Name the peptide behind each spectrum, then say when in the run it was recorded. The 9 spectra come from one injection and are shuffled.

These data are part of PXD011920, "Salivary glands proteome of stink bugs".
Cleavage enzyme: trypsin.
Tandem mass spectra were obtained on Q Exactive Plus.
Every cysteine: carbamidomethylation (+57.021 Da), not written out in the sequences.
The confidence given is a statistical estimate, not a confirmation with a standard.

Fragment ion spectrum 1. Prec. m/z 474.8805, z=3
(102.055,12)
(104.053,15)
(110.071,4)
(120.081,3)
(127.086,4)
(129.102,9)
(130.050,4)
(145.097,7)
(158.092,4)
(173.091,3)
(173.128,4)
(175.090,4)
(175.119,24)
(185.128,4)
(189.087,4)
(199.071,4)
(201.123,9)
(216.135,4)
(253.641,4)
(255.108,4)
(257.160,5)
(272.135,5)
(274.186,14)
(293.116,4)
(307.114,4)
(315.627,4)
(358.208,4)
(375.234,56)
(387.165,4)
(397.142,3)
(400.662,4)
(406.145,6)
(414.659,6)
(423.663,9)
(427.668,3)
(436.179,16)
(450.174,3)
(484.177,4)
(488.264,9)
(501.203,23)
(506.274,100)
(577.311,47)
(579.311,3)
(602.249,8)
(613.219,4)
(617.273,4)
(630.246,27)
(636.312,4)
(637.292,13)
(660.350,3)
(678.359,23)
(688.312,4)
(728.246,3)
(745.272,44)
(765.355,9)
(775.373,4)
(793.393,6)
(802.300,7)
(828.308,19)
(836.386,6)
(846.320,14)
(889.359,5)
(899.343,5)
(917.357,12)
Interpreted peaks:
506.274,y4
375.234,y3
577.311,y5
745.272,b6
630.246,b5
175.119,y1
501.203,b4
678.359,y6
828.308,b7-H2O
104.053,Imm-M
274.186,y2
846.320,b7
917.357,b8
102.055,Imm-E
201.123,TV internal
488.264,y4-H2O
423.663,b7 2+
602.249,a5
145.097,TA-CO internal
414.659,b7-H2O 2+
257.160,y2-NH3
899.343,b8-H2O
272.135,b2
889.359,a8
358.208,y3-NH3
484.177,b4-NH3
613.219,b5-NH3
173.128,TV-CO internal
255.108,b2-NH3
253.641,y4 2+
315.627,b5 2+
307.114,b5-NH3 2+
775.373,y7-H2O
387.165,b3
158.092,y1-NH3
173.091,TA internal
450.174,b8-H2O 2+
660.350,y6-H2O
728.246,b6-NH3
Candidate: DRDNEDTAMTVR
Estimated confidence: 99%
Retention time: 14.8 min

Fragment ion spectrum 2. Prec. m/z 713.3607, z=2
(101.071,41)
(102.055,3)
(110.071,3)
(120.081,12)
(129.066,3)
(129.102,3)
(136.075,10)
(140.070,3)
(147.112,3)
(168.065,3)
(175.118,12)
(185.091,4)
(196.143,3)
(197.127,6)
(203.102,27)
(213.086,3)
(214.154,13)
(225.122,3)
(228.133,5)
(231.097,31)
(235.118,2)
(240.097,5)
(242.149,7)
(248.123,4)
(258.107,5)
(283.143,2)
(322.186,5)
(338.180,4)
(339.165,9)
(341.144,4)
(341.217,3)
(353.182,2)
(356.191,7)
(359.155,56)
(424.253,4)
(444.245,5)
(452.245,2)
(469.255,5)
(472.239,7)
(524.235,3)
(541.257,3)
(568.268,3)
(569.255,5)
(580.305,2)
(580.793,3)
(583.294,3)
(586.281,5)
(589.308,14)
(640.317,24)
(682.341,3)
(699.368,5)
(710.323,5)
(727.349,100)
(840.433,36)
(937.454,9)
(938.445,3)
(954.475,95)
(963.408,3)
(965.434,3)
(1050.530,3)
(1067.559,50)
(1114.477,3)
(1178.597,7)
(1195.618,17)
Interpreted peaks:
727.349,y6
954.475,y8
359.155,b3
1067.559,y9
101.071,Imm-Q
840.433,y7
231.097,b2
203.102,a2
640.317,y5
1195.618,y10
589.308,y10-H2O 2+
214.154,QI-CO internal
175.118,y1
120.081,Imm-F
937.454,y8-NH3
242.149,QI internal
472.239,b4
356.191,QIN internal
1178.597,y10-NH3
586.281,b5
258.107,EQ internal
569.255,b5-NH3
322.186,y2
444.245,a4
469.255,y3
228.133,IN internal
699.368,b6
710.323,y6-NH3
240.097,EQ-H2O internal
341.144,b3-H2O
1050.530,y9-NH3
583.294,y4
682.341,b6-NH3
568.268,b5-H2O
341.217,INI internal
102.055,Imm-E
213.086,b2-H2O
Candidate: TEQINISGNFFR
Estimated confidence: 99%
Retention time: 39.8 min

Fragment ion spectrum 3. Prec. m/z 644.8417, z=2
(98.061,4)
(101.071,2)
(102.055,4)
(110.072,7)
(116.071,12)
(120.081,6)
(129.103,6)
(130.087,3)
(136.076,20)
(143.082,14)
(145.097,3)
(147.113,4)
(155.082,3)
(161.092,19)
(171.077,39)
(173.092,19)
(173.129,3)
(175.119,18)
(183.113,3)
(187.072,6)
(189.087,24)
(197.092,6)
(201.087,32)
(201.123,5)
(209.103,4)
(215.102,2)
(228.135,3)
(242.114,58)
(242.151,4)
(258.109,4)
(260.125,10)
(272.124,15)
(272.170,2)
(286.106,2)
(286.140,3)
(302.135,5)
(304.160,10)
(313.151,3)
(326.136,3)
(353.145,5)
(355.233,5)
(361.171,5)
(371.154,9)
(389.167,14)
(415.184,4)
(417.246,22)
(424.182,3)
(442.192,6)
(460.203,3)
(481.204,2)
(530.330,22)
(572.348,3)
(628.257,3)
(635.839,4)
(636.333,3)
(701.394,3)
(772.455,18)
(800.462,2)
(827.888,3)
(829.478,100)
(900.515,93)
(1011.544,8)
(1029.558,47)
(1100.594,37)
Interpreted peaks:
829.478,y7
900.515,y8
242.114,b3-H2O
1029.558,y9
171.077,b2-H2O
1100.594,y10
201.087,AE internal
189.087,b2
417.246,y3
530.330,y4
161.092,a2
173.092,TA internal
772.455,y6
175.119,y1
272.124,AEA internal
389.167,b4
304.160,y2
260.125,b3
371.154,b4-H2O
1011.544,y9-H2O
187.072,GE internal
442.192,b5-H2O
361.171,a4
302.135,TAE internal
102.055,Imm-E
258.109,EAG internal
635.839,parent-H2O 2+
460.203,b5
145.097,TA-CO internal
636.333,parent-NH3 2+
628.257,b7-H2O
155.082,TA-H2O internal
Candidate: STAEAGELLLER
Estimated confidence: 99%
Retention time: 31.9 min

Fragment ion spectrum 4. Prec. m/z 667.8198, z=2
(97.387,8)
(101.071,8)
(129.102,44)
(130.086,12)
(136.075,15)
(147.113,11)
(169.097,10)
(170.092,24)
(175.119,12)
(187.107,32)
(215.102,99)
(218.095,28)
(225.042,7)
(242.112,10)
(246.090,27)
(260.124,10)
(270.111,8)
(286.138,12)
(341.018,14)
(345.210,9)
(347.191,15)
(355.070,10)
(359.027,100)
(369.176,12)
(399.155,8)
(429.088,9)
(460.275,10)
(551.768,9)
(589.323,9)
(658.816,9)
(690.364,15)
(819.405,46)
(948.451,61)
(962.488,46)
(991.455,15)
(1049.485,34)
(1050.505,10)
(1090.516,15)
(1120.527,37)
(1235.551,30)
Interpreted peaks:
215.102,b2
948.451,y8
819.405,y7
129.102,y1-H2O
1120.527,y10
1049.485,y9
187.107,a2
1235.551,y11
347.191,y3
690.364,y6
286.138,b3
130.086,y1-NH3
369.176,b4-H2O
147.113,y1
460.275,y4
589.323,y5
551.768,y10-H2O 2+
658.816,parent-H2O 2+
Candidate: VDATEETELAEK
Estimated confidence: 99%
Retention time: 20.0 min

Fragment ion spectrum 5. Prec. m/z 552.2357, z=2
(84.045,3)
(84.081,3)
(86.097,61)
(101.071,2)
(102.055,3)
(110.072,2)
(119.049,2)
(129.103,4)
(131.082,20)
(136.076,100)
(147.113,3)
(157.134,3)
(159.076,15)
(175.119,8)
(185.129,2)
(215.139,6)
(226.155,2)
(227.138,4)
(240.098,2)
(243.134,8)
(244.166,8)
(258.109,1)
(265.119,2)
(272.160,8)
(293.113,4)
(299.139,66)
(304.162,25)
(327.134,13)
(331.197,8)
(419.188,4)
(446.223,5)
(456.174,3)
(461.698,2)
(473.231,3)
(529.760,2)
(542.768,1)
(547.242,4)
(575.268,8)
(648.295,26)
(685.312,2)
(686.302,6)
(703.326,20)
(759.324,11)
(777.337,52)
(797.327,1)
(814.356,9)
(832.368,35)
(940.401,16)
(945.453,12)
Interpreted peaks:
136.076,Imm-Y
299.139,a2
777.337,y6
648.295,y5
304.162,y2
940.401,y7
327.134,b2
759.324,y6-H2O
175.119,y1
547.242,y4
293.113,YE internal
419.188,y3
456.174,b3
102.055,Imm-E
84.045,Imm-E-H2O
265.119,y4-H2O 2+
101.071,Imm-Q
461.698,y7-H2O 2+
Candidate: YYETQDER
Estimated confidence: 99%
Retention time: 12.8 min

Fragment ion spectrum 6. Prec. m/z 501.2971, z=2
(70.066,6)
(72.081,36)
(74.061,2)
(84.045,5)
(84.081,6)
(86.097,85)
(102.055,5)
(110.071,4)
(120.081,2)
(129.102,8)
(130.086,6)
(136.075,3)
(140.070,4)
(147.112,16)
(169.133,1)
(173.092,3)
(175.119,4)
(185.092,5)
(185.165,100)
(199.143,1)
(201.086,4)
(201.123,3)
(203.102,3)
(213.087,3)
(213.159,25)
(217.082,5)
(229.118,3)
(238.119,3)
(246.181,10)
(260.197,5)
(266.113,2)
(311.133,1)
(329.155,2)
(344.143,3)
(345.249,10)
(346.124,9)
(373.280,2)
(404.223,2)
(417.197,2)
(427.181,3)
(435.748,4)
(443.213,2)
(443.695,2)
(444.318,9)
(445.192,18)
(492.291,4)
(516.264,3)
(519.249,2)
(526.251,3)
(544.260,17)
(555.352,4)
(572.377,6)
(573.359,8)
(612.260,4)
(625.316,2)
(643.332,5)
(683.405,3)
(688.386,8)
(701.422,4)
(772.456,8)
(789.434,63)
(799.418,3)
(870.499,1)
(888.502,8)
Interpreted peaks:
185.165,a2
86.097,Imm-L/I
789.434,y7
72.081,Imm-V
213.159,b2
445.192,VTDE internal
147.112,y1
246.181,y2
345.249,y3
346.124,TDE internal
444.318,y4
888.502,y8
688.386,y6
129.102,y1-H2O
573.359,y5
130.086,y1-NH3
84.081,Imm-K-NH3
217.082,TD internal
102.055,Imm-E
84.045,Imm-E-H2O
492.291,parent-H2O 2+
435.748,y8-H2O 2+
555.352,y5-H2O
344.143,DEV internal
201.123,VT internal
229.118,EV internal
443.213,DEVV internal
74.061,Imm-T
199.143,VV internal
870.499,y8-H2O
Candidate: LVTDEVVVK
Estimated confidence: 99%
Retention time: 23.8 min

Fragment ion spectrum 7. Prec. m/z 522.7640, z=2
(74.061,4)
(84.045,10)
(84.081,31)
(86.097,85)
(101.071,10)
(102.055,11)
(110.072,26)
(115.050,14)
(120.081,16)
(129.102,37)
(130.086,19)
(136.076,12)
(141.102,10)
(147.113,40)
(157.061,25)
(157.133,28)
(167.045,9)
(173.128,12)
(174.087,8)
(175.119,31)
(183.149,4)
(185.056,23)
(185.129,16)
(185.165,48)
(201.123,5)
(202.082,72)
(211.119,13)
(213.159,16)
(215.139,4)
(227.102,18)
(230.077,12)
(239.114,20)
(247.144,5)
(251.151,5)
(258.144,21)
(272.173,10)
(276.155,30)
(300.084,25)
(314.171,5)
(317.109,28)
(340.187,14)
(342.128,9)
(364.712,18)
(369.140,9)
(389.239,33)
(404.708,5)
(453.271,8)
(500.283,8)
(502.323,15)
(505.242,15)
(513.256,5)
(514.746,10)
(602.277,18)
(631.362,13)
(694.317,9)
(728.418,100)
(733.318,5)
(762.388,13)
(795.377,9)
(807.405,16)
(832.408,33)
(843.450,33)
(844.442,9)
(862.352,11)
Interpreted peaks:
728.418,y6
86.097,Imm-L/I
202.082,b2
147.113,y1
129.102,y1-H2O
389.239,y3
843.450,y7
84.081,Imm-K-NH3
276.155,y2
317.109,b3
300.084,b3-NH3
185.056,b2-NH3
258.144,y2-H2O
130.086,y1-NH3
227.102,PE internal
364.712,y6 2+
502.323,y4
340.187,PEI internal
631.362,y5
102.055,Imm-E
84.045,Imm-E-H2O
342.128,DPE internal
453.271,PEII internal
174.087,a2
Candidate: NSDPEIIEK
Estimated confidence: 99%
Retention time: 19.1 min

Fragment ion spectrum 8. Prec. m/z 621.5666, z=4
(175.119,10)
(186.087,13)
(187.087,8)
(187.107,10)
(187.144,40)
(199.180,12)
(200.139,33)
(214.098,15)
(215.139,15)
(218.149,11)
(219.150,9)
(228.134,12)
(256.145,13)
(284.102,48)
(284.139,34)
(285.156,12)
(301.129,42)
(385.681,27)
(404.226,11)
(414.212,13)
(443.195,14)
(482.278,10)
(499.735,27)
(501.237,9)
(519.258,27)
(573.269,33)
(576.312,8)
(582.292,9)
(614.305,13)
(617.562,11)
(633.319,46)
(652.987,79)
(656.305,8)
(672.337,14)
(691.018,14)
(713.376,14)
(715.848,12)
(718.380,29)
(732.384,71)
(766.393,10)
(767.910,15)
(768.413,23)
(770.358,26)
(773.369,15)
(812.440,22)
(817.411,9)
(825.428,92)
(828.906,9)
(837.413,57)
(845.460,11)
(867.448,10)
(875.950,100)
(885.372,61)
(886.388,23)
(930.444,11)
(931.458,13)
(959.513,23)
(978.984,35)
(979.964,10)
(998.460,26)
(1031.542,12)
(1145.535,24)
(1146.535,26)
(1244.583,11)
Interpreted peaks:
652.987,y16 3+
885.372,y7
837.413,y14 2+
284.102,b2-NH3
301.129,b2
978.984,y16 2+
284.139,PW internal
573.269,y9 2+
200.139,NL-CO internal
385.681,y6 2+
519.258,y4
499.735,y8 2+
998.460,y8
1146.535,b19-NH3 2+
770.358,y6
1145.535,y9
773.369,y13 2+
443.195,y7 2+
672.337,y11 2+
414.212,b3
256.145,PW-CO internal
228.134,NL internal
715.848,y12 2+
1244.583,y10
930.444,y15 2+
404.226,y3
766.393,y19 3+
175.119,y1
187.107,SV internal
828.906,y14-NH3 2+
501.237,y4-H2O
656.305,y5
Candidate: WNLLPWKDSVVFIDNHDTQR
Estimated confidence: 99%
Retention time: 50.8 min

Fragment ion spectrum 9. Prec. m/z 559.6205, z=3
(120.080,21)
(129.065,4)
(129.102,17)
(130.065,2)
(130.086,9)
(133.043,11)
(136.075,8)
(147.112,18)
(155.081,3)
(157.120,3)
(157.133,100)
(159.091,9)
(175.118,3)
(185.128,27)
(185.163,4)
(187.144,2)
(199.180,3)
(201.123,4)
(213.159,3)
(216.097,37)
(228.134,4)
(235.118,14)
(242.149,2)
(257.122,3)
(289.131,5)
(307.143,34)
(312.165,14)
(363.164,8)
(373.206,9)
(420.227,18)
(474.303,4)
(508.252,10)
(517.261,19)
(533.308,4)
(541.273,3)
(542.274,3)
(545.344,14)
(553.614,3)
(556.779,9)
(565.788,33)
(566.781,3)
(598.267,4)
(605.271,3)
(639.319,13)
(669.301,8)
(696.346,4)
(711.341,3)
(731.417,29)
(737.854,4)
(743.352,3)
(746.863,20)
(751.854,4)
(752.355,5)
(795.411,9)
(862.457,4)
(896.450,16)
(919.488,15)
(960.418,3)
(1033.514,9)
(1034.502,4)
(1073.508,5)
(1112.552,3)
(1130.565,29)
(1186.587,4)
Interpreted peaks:
157.133,a2
216.097,TN internal
307.143,y2
565.788,y9 2+
1130.565,y9
185.128,b2
120.080,Imm-F
746.863,y12 2+
517.261,y8 2+
147.112,y1
420.227,y3
129.102,y1-H2O
896.450,y7
235.118,PH internal
639.319,y10 2+
133.043,Imm-C(cam)
508.252,y8-H2O 2+
556.779,y9-H2O 2+
1033.514,y8
130.086,y1-NH3
795.411,y6
363.164,TNF internal
289.131,y2-H2O
696.346,y11 2+
737.854,y12-H2O 2+
533.308,y4
1112.552,y9-H2O
553.614,parent-H2O 3+
711.341,PHTDFI internal
Candidate: ALTNFPHTDFILCK
Estimated confidence: 99%
Retention time: 40.2 min